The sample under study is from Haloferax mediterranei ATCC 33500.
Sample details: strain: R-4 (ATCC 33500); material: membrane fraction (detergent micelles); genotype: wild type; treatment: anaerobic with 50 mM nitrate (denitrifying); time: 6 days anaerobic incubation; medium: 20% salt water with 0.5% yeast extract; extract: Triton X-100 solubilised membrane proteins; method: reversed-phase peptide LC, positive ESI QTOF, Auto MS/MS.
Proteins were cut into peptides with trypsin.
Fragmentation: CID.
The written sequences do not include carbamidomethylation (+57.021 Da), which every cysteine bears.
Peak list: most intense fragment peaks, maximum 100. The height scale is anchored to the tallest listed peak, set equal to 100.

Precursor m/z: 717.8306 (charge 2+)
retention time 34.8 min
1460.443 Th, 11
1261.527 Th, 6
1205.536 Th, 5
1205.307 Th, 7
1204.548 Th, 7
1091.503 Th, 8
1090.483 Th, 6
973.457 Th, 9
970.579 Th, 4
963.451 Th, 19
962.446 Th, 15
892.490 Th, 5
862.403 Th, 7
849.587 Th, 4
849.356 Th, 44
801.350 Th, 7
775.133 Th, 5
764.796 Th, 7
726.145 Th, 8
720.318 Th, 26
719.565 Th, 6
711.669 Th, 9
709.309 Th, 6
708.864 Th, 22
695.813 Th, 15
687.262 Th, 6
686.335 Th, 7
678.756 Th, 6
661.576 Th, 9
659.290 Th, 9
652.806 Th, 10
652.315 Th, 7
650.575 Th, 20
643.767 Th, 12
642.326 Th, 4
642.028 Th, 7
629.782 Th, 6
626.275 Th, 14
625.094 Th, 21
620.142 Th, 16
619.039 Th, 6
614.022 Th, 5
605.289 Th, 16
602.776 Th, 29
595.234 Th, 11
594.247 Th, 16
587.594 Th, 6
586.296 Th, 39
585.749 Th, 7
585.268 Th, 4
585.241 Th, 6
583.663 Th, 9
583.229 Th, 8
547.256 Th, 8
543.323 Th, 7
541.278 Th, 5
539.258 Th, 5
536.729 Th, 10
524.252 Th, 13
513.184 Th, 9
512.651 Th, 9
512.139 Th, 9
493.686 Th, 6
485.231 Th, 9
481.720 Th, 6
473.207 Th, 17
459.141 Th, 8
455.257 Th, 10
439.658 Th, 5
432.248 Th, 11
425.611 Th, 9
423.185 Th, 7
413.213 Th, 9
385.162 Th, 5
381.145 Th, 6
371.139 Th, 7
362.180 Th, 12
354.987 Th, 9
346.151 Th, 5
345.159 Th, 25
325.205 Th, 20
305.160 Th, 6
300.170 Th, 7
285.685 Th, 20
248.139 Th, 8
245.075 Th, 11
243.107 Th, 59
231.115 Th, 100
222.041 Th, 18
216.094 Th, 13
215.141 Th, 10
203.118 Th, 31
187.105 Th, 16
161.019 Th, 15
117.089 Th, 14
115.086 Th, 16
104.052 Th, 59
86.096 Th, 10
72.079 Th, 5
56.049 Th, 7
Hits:
  MVNQIEDTAEER | 99%
Elemental formula: C57H95N17O24S; Monoisotopic mass: 1433.6457 Da; Explained intensity: 35%; Bonds covered: 7 of 11; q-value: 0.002; Source protein: D-beta-hydroxybutyrate dehydrogenase (bdhA, I3RBG9); Neutral mass: 1433.647 Da; Specificity: one end was not made by the enzyme
Peak identities:
immonium V: 72.079
immonium L/I: 86.096
immonium M: 104.052
a2: 203.118
b2: 231.115
b3: 345.159
y8-17^2+: 473.207
y8^2+: 481.720
b5: 586.296
y10^2+: 602.776
y5: 605.289
y11^2+: 652.315
p-17^2+: 709.309
y6: 720.318
y7: 849.356
y8: 962.446
y9: 1090.483
y10: 1204.548